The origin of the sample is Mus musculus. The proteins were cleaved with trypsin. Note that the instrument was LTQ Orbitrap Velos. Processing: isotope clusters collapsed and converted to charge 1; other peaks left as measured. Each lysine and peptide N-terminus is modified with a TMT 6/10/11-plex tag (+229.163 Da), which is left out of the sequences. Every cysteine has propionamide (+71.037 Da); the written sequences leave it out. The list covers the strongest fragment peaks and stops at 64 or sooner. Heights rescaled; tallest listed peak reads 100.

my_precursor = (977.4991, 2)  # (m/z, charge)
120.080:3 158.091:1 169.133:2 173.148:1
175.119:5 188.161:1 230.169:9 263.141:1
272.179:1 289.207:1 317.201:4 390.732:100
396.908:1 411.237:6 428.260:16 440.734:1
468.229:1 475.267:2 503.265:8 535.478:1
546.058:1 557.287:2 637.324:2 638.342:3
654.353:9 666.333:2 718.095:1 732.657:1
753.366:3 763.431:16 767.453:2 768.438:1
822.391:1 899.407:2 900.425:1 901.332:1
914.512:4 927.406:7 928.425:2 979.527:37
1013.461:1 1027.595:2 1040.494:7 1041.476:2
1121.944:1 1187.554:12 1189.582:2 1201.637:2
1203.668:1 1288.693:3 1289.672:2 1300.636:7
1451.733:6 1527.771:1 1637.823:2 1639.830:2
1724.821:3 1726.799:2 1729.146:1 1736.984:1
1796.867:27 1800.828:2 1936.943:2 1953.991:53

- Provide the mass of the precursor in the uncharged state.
  The value is 1952.984 Da, the product of (m/z − 1.00728) and 2.

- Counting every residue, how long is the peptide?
  Its length is 15 residues.

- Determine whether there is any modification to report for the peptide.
  The answer is no.

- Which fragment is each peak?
  y1 +R = 175.119 | y4 +PVG = 428.260 | y6 +PE = 654.353 | y7 +L = 767.453 | y8 +F = 914.512 | y9 +I = 1027.595 | y10 +C = 1201.637 | y11 +S = 1288.693 | y12 +Y = 1451.733 | y14 +GE = 1637.823 | b1 +S = 317.201 | b3 +GE = 503.265 | b4 +Y = 666.333 | b5 +S = 753.366 | b6 +C = 927.406 | b7 +I = 1040.494 | b8 +F = 1187.554 | b9 +L = 1300.636 | y1-NH3 = 158.091 | y4-NH3 = 411.237 | y6-NH3 = 637.324 | a1 = 289.207 | a3 = 475.267 | a6 = 899.407 | parent = 1953.991 | imm F = 120.080 | cleaved tag = 230.169

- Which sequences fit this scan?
  1. SGEYSCIFLPEPVGR - 99%

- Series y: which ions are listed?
  y1, y4, y6, y7, y8, y9, y10, y11, y12 and y14.

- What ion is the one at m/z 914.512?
  At m/z 914.512: y8, corresponding to the last 8 residues (FLPEPVGR), charge 1+.

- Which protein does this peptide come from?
  Basigin (Bsg, P18572), residues 198 to 212.